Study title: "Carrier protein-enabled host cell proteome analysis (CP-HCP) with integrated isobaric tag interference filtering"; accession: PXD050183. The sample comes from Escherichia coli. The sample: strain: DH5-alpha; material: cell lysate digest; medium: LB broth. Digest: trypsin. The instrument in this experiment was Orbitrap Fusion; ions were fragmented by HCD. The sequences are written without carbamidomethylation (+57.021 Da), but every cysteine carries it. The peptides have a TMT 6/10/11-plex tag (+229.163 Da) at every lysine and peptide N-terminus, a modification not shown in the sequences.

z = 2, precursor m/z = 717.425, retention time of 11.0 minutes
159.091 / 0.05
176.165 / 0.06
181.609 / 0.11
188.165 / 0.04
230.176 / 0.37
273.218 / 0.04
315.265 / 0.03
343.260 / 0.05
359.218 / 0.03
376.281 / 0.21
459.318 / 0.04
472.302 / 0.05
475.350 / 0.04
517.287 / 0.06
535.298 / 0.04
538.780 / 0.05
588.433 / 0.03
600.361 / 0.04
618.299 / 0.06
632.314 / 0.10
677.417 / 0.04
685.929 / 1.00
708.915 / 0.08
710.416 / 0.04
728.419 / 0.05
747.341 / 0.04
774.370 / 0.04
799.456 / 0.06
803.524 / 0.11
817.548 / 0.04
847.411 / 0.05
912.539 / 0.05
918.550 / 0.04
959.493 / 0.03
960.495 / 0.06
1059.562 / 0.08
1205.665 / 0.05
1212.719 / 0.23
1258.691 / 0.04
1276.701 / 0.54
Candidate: EGSDEVLVK
Match probability: 85%
Close rivals: nothing close
Chemical formula: C57[13C]8H110N12[15N]2O21
Monoisotopic mass: 1432.8179 Da
Protein match: Uncharacterized protein YccJ (yccJ, P0AB16)
Location: 45-53
Species: Escherichia coli
Observed mass: 1432.835 Da
Peptide ends: one end was not made by the enzyme
Stretches of unproven order: G2-D4
Annotation:
376.281	y1 +K
475.350	y2 +V
588.433	y3 +L
359.218	b1 +E
618.299	b4 +GSD
747.341	b5 +E
959.493	b7 +VL
708.915	parent-NH3++